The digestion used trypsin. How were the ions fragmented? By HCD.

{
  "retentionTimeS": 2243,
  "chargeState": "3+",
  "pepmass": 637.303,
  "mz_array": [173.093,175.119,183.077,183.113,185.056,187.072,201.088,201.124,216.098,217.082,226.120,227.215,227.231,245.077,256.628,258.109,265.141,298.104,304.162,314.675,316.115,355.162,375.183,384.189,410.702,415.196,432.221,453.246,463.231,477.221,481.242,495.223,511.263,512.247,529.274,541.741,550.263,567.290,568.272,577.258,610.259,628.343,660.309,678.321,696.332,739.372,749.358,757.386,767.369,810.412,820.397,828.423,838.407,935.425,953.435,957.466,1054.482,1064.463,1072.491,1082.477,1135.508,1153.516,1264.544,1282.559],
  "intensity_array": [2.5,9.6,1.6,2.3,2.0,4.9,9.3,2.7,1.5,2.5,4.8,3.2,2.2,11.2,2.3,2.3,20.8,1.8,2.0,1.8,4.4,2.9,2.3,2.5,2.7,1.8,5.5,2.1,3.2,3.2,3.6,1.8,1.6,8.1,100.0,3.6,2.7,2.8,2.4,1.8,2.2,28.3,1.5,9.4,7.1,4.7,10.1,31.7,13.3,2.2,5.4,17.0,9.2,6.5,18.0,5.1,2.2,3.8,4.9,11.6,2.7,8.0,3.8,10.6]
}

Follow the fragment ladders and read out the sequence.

Converting the precursor at m/z 637.303 (3+) to neutral mass gives 1908.887 Da.

For the y series, read from the C-terminus and start from water plus a proton (19.018):
y1 175.119: +156.101 = R
y2 304.162: +129.043 = E
y3 432.221: +128.059 = Q
y4 529.274: +97.053 = P
y5 628.343: +99.069 = V
y6 757.386: +129.043 = E
y7 828.423: +71.037 = A
y8 957.466: +129.043 = E
y9 1072.491: +115.025 = D
The whole peptide (MH+) lies 837.40 above the last y ion, matching a gap of unknown composition

The b series is read from the N-terminus and starts from a proton (1.007):
b? 481.242: +480.235 = a gap of unknown composition
b? 568.272: +87.030 = S
b? 696.332: +128.060 = Q
b? 767.369: +71.037 = A
b? 838.407: +71.038 = A
b? 953.435: +115.028 = D
b? 1082.477: +129.042 = E
b? 1153.516: +71.039 = A
b? 1282.559: +129.043 = E

Combined: <gap 480.235>SQAADEAEVPQER. These steps give only the mass of each gap.

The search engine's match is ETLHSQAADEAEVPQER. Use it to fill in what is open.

ETLH weighs 480.233, for the gap of 480.235.
Total: 1908.881 Da calculated, 1908.887 Da from the precursor.

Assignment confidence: confident
Labelled peaks: int EA-CO = 173.09; y1 = 175.12; int EA-H2O = 183.08; int AD = 187.07; int EA = 201.09; int SQ = 216.10; int DE-CO = 217.08; int PQ = 226.12; int DE = 245.08; y4-NH3²⁺ = 256.63; int QE = 258.11; y4²⁺ = 265.14; int ADE-H2O = 298.10; y2 = 304.16; y5²⁺ = 314.68; int ADE = 316.12; int PQE = 355.16; b7-H2O²⁺ = 375.18; b7²⁺ = 384.19; b8-H2O²⁺ = 410.70; y3-NH3 = 415.20; y3 = 432.22; a4 = 453.25; b4-H2O = 463.23; b9²⁺ = 477.22; b4 = 481.24; y4-H2O = 511.26; y4-NH3 = 512.25; y4 = 529.27; b10²⁺ = 541.74; b5-H2O = 550.26; b5 = 568.27; b11²⁺ = 577.26; y5 = 628.34; b6-H2O = 678.32; b6 = 696.33; y6-H2O = 739.37; b7-H2O = 749.36; y6 = 757.39; b7 = 767.37; y7-H2O = 810.41; b8-H2O = 820.40; y7 = 828.42; b8 = 838.41; b9-H2O = 935.43; b9 = 953.44; y8 = 957.47; y9-H2O = 1054.48; b10-H2O = 1064.46; y9 = 1072.49; b10 = 1082.48; b11-H2O = 1135.51; b11 = 1153.52; b12-H2O = 1264.54; b12 = 1282.56